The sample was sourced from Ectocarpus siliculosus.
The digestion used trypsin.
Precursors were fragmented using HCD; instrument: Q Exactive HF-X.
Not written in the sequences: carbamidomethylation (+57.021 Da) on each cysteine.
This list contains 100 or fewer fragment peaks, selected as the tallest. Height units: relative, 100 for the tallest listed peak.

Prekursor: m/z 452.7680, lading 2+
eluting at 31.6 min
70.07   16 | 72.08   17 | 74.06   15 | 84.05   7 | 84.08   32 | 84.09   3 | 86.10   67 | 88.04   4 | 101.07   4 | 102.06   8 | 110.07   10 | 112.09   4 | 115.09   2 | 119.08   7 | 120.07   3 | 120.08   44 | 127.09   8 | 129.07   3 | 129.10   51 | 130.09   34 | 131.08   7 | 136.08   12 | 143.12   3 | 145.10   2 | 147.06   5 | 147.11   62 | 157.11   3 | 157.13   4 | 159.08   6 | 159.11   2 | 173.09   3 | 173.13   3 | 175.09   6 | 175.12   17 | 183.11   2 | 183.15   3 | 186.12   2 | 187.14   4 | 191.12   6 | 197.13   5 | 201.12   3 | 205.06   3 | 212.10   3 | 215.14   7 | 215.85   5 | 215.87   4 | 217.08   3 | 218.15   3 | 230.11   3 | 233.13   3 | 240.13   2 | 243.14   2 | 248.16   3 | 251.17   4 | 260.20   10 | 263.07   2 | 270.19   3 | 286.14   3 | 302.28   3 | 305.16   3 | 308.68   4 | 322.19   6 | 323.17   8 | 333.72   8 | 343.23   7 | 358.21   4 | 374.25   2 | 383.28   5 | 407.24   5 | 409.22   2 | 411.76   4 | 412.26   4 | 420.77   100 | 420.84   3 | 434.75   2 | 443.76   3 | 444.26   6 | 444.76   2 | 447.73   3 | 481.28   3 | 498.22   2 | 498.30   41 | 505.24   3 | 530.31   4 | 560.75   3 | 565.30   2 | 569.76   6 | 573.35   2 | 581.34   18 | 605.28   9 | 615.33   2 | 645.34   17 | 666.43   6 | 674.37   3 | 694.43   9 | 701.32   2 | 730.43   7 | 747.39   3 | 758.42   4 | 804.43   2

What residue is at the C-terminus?
It is lysine (K).

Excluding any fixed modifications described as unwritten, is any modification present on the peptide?
Yes (oxidation on M5).

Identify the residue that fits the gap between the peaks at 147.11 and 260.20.
For a gap of 113.09, the match is leucine or isoleucine (L/I), with residue mass 113.08.

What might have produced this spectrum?
RILDM[Oxidation]IK
Match confidence: 85%
Other contenders: RLLDM[Oxidation]LK, probability 10%
Leucine and isoleucine cannot be told apart here.

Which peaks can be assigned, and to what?
84.08 immonium K-NH3 | 86.10 immonium L/I | 88.04 immonium D | 112.09 immonium R-NH3 | 129.10 y1-H2O | 130.09 y1-NH3 | 147.11 y1 | 260.20 y2 | 270.19 b2 | 323.17 b5++ | 343.23 y3-CH4SO | 383.28 b3 | 407.24 y3 | 420.77 p-CH4SO++ | 443.76 p-H2O++ | 481.28 b4-NH3 | 498.30 b4 | 505.24 y4-NH3 | 581.34 b5-CH4SO | 645.34 b5 | 694.43 b6-CH4SO | 730.43 a6 | 758.42 b6

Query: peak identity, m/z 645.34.
The peak at m/z 645.34 is the ion b5, which here means the first 5 residues (RILDM), charge 1+.

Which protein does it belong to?
60S ribosomal protein L36 (Esi_0200_0017, D7FQH6), residues 53 to 59.